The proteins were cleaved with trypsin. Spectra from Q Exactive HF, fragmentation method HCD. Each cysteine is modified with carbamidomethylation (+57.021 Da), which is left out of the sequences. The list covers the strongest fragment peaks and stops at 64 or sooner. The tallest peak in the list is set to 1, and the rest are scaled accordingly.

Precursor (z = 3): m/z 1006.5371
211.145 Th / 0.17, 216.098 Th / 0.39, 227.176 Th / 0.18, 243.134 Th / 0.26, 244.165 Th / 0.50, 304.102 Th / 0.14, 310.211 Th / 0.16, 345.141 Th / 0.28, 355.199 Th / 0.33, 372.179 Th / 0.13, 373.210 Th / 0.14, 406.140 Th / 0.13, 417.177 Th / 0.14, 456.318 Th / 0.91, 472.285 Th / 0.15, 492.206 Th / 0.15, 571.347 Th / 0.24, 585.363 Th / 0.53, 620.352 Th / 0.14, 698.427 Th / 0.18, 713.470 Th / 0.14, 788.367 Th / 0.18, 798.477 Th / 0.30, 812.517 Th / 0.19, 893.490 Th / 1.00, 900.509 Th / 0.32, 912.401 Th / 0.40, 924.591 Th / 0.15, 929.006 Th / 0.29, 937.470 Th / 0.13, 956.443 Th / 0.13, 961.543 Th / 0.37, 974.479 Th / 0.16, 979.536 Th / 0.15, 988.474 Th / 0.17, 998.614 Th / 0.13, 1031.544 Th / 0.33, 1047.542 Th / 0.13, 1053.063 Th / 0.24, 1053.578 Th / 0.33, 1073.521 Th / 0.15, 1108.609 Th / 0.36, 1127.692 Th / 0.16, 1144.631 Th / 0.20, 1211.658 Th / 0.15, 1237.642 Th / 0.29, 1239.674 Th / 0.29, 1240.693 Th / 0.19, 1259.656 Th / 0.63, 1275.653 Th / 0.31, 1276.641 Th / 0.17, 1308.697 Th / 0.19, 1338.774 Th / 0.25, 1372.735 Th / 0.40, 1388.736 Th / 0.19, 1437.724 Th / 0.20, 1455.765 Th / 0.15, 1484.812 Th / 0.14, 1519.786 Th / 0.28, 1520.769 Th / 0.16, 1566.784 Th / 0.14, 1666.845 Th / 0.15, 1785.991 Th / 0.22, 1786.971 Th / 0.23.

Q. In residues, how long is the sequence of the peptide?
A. It has 26 residues.

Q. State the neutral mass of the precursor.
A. Neutral mass: 3016.589 Da; formula: (m/z − 1.00728) × 3.

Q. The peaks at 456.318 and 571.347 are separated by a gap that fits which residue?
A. The gap equals 115.029 and corresponds to aspartate (D), which has a residue mass of 115.027.

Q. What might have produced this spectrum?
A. LIIDKDLLEEGVLEEAEFYNIDPLVK 0.99

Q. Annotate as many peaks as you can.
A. 227.176 (b2), 372.179 (LEE internal), 456.318 (y4), 571.347 (y5), 620.352 (b11 2+), 798.477 (y7), 924.591 (b8), 961.543 (y8), 974.479 (y17-NH3 2+), 1047.542 (y18 2+), 1108.609 (y9), 1237.642 (y10), 1239.674 (b11), 1308.697 (y11), 1338.774 (b12), 1437.724 (y12), 1566.784 (y13)